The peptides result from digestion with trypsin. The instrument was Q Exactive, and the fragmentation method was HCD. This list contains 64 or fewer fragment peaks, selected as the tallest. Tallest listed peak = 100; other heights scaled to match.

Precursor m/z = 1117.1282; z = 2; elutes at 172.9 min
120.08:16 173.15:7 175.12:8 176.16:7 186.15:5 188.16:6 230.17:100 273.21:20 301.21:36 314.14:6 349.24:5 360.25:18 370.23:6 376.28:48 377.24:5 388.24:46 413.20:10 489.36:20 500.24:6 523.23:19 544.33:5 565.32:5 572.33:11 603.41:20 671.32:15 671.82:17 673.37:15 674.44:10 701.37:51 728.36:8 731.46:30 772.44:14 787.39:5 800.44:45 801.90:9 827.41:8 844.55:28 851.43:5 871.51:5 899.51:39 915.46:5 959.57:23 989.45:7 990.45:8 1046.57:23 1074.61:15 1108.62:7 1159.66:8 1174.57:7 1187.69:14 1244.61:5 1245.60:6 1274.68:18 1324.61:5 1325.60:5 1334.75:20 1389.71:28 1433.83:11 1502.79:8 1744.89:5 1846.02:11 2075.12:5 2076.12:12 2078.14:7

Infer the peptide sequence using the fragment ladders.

For the precursor at m/z 1117.1282 in charge state 2+, the neutral mass is 2232.242 Da.

y series, C-terminal residue first, counted from water plus a proton (19.018):
y1 376.28: +357.26 = K(+229.16)
y2 489.36: +113.08 = L/I
y3 603.41: +114.05 = N
y4 674.44: +71.03 = A
y5 731.46: +57.02 = G
y6 844.55: +113.09 = L/I
y7 959.57: +115.02 = D
y8 1074.61: +115.04 = D
y9 1187.69: +113.08 = L/I
y10 1334.75: +147.06 = F
y11 1433.83: +99.08 = V
y(n) 1846.02: +412.19 = residues left unassigned
MH+ - last y ion: 387.23 = maybe A + S, or G + T, after taking off the terminal +229.16; order not shown

Reading the b ions from the N-terminus, with a proton (1.007) as the start:
b1 301.21: +300.20 = A with the terminal +229.16
b2 388.24: +87.03 = S
b4 572.33: +184.09 = maybe P + S; order not shown
b5 701.37: +129.04 = E
b6 800.44: +99.07 = V
b7 899.51: +99.07 = V
b8 1046.57: +147.06 = F
b9 1159.66: +113.09 = L/I
b10 1274.68: +115.02 = D
b11 1389.71: +115.03 = D
b12 1502.79: +113.08 = L/I
b(n) 1744.89: +242.10 = maybe N + Q; order not shown
What remains between the final b ion and the whole peptide (MH+, less water)? 470.35 = maybe K(+229.16) + L/I; order not shown

Sequence with mass gaps: (tmt)-AS<184.09>EVVFLDDLGANLK(tmt). Leu and Ile weigh the same, so both are written L.

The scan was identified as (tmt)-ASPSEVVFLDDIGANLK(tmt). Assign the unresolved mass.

The gap of 184.09 is PS, calculated 184.085.
Whole peptide: calculated 2232.241 Da, measured 2232.242.

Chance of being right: 99%
Peaks accounted for:
y1	376.28
y2	489.36
y3	603.41
y4	674.44
y5	731.46
y6	844.55
y7	959.57
y8	1074.61
y9	1187.69
y10	1334.75
y11	1433.83
y15	1846.02
b1	301.21
b2	388.24
b4	572.33
b5	701.37
b6	800.44
b7	899.51
b8	1046.57
b9	1159.66
b10	1274.68
b11	1389.71
b12	1502.79
b15	1744.89
b2-H2O	370.23
a1	273.21
a2	360.25
a4	544.33
a5	673.37
a6	772.44
a7	871.51
p-NH3^2	1108.62
internal PSE	314.14
internal PSEV	413.20
imm. F	120.08
intact tag	230.17